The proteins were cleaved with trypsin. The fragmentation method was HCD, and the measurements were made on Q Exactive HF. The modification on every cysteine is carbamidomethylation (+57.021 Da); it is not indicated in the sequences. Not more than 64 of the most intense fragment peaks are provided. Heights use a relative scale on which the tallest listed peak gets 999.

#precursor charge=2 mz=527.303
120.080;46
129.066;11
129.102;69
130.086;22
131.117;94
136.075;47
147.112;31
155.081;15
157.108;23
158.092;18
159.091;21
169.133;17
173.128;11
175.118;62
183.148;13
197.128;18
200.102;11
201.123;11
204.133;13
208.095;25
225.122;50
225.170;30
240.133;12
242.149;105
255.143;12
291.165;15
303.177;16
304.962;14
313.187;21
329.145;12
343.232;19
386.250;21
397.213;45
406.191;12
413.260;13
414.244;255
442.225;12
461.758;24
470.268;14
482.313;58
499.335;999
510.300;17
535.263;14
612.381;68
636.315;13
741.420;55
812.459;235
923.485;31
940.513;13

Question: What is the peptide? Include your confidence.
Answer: LQAELPVGAR (99%)

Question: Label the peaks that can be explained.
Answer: 157.11 -> y1-H2O, 158.09 -> y1-NH3, 175.12 -> y1, 225.12 -> b2-NH3, 242.15 -> b2, 303.18 -> y3, 313.19 -> b3, 329.15 -> QAE internal, 442.23 -> b4, 461.76 -> y9-H2O 2+, 612.38 -> y6, 741.42 -> y7, 812.46 -> y8, 923.49 -> y9-NH3, 940.51 -> y9

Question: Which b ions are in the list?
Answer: b2, b3 and b4.

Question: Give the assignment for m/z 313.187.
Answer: Ion b3 is the peak at m/z 313.187: the first 3 residues (LQA), charge 1+.